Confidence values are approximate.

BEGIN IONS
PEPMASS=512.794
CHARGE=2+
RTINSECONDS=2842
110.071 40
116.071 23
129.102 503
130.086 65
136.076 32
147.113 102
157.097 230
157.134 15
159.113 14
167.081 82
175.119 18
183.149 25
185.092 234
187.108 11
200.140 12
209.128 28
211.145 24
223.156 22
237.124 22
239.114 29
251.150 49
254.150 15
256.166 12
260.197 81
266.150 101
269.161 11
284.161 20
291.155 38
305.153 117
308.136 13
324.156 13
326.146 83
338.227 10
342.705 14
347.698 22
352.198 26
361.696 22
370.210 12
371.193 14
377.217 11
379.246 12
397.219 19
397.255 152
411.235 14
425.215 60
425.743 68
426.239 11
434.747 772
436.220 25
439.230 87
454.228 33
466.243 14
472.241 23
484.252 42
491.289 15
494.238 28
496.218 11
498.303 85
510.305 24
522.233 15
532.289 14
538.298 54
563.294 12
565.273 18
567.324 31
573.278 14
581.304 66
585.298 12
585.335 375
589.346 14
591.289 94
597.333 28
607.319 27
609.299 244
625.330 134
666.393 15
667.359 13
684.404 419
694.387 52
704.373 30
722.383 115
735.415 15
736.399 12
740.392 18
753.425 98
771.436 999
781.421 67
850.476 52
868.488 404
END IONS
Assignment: [+43.0058]-IPSVSTHIK
How sure: near certain
Could also be: -
PTMs: carbamylation on the N-terminus | Formula: C45H77N13O14 | From protein: Neurofilament heavy polypeptide (NEFH, P12036) | Protein positions: 429-437 | Species: Homo sapiens | Residues whose order the peaks leave open: none
Peak identities: 147.113 y1 | 260.197 y2 | 397.255 y3 | 498.303 y4 | 585.335 y5 | 684.404 y6 | 342.705 y6^2 | 771.436 y7 | 868.488 y8 | 434.747 y8^2 | 157.097 b1 | 254.150 b2 | 130.086 y1-17 | 379.246 y3-18 | 567.324 y5-18 | 666.393 y6-18 | 753.425 y7-18 | 377.217 y7-18^2 | 850.476 y8-18 | 425.743 y8-18^2 | 426.239 y8-17^2 | 129.102 a1 | 159.113 int(SV-28) | 167.081 int(PS-18) | 185.092 int(PS) | 187.108 int(SV) | 223.156 int(HI-28) | 239.114 int(TH) | 251.150 int(HI) | 266.150 int(PSV-18) | 284.161 int(PSV) | 308.136 int(STH-18) | 326.146 int(STH) | 352.198 int(THI) | 371.193 int(PSVS) | 425.215 int(VSTH) | 439.230 int(STHI) | 472.241 int(PSVST) | 609.299 int(PSVSTH) | 110.071 immonium H

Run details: The sample material stems from Homo sapiens. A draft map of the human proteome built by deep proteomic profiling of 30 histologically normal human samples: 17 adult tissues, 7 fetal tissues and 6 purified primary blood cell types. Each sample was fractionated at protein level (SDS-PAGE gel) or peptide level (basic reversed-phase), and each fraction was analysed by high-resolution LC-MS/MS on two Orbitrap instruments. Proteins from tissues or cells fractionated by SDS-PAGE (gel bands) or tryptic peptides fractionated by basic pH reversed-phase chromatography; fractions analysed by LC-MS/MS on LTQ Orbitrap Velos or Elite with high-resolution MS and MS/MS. Sample conditions: clinical group: histologically normal; time: adult; material: spinal cord; extract: basic reversed-phase peptide fractionation; method: basic reversed-phase fractionation, LTQ Orbitrap Elite; fraction: 10. The protein sample was treated with trypsin for digestion. Acquired with HCD fragmentation.